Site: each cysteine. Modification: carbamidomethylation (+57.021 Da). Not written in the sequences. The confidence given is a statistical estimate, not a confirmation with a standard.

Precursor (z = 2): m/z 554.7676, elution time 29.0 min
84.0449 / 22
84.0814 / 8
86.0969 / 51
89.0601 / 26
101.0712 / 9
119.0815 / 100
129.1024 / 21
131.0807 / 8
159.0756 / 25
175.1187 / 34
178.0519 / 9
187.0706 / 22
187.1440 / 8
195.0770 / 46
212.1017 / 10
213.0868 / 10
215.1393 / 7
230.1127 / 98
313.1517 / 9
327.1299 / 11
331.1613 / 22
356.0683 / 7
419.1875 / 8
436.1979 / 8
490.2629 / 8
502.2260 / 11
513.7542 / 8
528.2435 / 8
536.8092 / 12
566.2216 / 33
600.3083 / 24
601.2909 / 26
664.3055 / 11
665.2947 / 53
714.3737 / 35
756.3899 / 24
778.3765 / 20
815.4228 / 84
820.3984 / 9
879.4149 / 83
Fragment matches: 175.12: y1 +R; 419.19: y3 +ED; 566.22: y4 +M(+15.99); 665.29: y5 +V; 778.38: y6 +L; 879.41: y7 +T; 230.11: b2 +TQ; 331.16: b3 +T; 502.23: y4-CH4SO; 601.29: y5-CH4SO; 714.37: y6-CH4SO; 815.42: y7-CH4SO; 212.10: b2-H2O; 213.09: b2-NH3; 313.15: b3-H2O; 187.14: internal-TL-CO; 215.14: internal-TL; 84.04: immonium E-H2O; 86.10: immonium L/I; 101.07: immonium Q
Suggested sequence: TQTLVM(+15.99)EDR, probability 0.99
Modified residues: oxidation on M6; Formula: C44H77N13O18S; Theoretical neutral mass: 1107.5230 Da; Intensity explained: 62%; Bond coverage: 6 of 8; Protein match: Metabotropic glycine receptor (Gpr158, Q8C419); Protein's organism: Mus musculus; Measured neutral mass: 1107.521 Da; Residues whose order the peaks leave open: T1-Q2, E7-D8

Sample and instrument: Material from Mus musculus was analysed. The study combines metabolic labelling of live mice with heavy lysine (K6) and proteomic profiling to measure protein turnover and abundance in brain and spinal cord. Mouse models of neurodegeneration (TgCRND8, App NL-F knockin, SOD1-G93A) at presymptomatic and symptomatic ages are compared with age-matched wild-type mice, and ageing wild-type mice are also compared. Sample conditions: medium: heavy lysine (13C6-lysine) diet. Enzymatic digestion was performed using trypsin. For these measurements the instrument was Q Exactive and fragmentation was done by HCD.